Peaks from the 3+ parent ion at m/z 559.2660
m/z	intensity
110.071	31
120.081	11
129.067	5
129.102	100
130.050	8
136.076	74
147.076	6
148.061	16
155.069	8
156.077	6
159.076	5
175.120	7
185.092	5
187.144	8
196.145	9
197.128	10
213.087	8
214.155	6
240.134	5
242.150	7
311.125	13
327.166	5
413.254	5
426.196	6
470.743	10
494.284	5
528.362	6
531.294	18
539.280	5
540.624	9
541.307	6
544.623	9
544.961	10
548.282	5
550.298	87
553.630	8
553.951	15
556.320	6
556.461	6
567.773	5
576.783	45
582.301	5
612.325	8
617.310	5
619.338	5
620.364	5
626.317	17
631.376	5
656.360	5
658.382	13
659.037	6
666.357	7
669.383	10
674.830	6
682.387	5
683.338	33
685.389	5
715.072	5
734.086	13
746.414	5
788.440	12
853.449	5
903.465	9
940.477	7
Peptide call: HSRKMNVSPDVNYE 0.90
Modified residues: none
Molecular formula: C70H110N22O24S
Calculated mass: 1674.7784 Da
Matched intensity: 34%
Cleavages seen: 6 of 13
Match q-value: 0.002
From protein: 26S proteasome regulatory subunit 6A (PSMC3, P17980)
Position in protein: 369-382
Organism: Homo sapiens
Neutral mass: 1674.776 Da
Peak assignments:
110.071	31	immonium H
120.081	11	n/a
129.067	5	n/a
129.102	100	n/a
130.050	8	y_1-H2O+
136.076	74	immonium Y
147.076	6	n/a
148.061	16	y_1+
155.069	8	n/a
156.077	6	n/a
159.076	5	n/a
175.120	7	n/a
185.092	5	n/a
187.144	8	n/a
196.145	9	n/a
197.128	10	n/a
213.087	8	n/a
214.155	6	n/a
240.134	5	n/a
242.150	7	n/a
311.125	13	y_2+
327.166	5	n/a
413.254	5	n/a
426.196	6	PDVN internal
470.743	10	b_8++
494.284	5	n/a
528.362	6	n/a
531.294	18	n/a
539.280	5	n/a
540.624	9	n/a
541.307	6	n/a
544.623	9	n/a
544.961	10	n/a
548.282	5	n/a
550.298	87	n/a
553.630	8	n/a
553.951	15	n/a
556.320	6	n/a
556.461	6	n/a
567.773	5	b_10-H2O++
576.783	45	b_10++
582.301	5	n/a
612.325	8	n/a
617.310	5	b_11-H2O++
619.338	5	n/a
620.364	5	n/a
626.317	17	b_11++
631.376	5	n/a
656.360	5	n/a
658.382	13	n/a
659.037	6	n/a
666.357	7	n/a
669.383	10	n/a
674.830	6	b_12-NH3++
682.387	5	n/a
683.338	33	b_12++
685.389	5	n/a
715.072	5	n/a
734.086	13	n/a
746.414	5	n/a
788.440	12	n/a
853.449	5	b_7+
903.465	9	n/a
940.477	7	b_8+

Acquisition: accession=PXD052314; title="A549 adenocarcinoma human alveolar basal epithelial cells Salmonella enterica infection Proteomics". Species listed for the study: Escherichia coli and Homo sapiens. The sample: strain: A549; material: cells. The samples were not digested with a protease. The peptide ions were fragmented by HCD; the mass spectrometer was Orbitrap Exploris 480.